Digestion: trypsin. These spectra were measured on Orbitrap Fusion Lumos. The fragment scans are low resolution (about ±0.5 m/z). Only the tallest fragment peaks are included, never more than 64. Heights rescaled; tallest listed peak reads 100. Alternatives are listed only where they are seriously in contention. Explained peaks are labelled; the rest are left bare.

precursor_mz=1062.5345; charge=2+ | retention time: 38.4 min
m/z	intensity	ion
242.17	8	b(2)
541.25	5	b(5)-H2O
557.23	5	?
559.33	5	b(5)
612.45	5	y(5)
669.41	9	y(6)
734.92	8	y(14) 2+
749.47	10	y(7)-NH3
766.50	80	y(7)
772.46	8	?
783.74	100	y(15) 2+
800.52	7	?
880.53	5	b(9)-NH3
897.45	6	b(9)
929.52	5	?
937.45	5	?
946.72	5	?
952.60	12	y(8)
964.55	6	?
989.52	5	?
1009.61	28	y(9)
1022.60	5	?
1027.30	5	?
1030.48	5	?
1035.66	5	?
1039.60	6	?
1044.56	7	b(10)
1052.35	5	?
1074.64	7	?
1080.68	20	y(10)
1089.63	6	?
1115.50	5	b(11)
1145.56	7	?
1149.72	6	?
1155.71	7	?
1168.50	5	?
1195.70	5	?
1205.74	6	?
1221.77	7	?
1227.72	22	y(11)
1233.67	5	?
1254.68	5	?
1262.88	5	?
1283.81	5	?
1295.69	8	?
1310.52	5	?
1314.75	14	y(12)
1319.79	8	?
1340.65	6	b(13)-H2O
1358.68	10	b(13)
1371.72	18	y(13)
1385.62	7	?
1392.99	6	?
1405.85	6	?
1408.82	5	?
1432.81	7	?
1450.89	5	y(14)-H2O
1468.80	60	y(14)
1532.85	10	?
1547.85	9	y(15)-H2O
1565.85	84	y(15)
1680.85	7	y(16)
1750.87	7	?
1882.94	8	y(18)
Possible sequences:
* LQSDDPPGSFAGWPGPNLLR, 90%
Chemical formula: C96H142N26O29; Calculated monoisotopic mass: 2123.0436 Da; Explained intensity: 72%; Measured neutral mass: 2123.054 Da; Order not fixed by the main ion series: L1-Q2, S3-D4, P16-R20